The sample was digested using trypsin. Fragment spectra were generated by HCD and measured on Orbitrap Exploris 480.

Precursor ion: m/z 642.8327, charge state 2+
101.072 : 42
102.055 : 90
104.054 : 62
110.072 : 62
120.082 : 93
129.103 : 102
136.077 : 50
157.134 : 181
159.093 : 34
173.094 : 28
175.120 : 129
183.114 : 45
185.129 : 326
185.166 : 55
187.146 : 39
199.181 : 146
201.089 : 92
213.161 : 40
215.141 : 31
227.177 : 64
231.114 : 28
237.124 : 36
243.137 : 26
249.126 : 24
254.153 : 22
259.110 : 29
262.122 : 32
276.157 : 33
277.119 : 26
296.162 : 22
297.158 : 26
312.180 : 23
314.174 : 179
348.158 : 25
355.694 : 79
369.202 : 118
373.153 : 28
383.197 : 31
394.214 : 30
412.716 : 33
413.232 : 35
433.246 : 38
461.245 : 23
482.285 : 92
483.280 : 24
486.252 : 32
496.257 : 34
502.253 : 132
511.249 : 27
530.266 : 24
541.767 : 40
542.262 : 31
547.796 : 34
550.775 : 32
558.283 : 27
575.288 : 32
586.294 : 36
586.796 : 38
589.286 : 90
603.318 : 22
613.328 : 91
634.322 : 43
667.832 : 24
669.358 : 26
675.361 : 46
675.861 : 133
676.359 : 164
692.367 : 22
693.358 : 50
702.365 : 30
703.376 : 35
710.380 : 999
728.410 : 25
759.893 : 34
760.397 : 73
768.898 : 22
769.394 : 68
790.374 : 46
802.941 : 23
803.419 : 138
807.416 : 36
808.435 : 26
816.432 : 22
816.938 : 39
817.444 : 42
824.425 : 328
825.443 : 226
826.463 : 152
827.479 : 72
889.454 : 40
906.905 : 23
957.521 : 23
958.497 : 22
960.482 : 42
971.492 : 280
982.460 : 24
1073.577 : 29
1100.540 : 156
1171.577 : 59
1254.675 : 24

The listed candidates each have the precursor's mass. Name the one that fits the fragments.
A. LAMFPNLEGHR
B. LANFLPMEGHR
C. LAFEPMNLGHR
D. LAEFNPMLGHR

Final answer: D, LAEFNPMLGHR.

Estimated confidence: very high
Interpreted peaks:
102.055	E immonium
104.054	M immonium
110.072	H immonium
120.082	F immonium
157.134	a2
173.094	int. AE-CO
175.120	y1
185.129	b2
201.089	int. AE
249.126	int. EF-CO
259.110	int. EF-H2O
262.122	int. FN
277.119	int. EF
296.162	b3-H2O
312.180	y2
314.174	b3
348.158	int. AEF
355.694	y6++
369.202	y3
412.716	y7++
433.246	a4
461.245	b4
482.285	y4
486.252	y8++
541.767	y9-H2O++
542.262	y9-NH3++
550.775	y9++
575.288	b5
586.294	y10++
586.796	y10++ iso1
613.328	y5
634.322	p-NH3++
693.358	y6-NH3
710.380	y6
824.425	y7
971.492	y8
1100.540	y9
1171.577	y10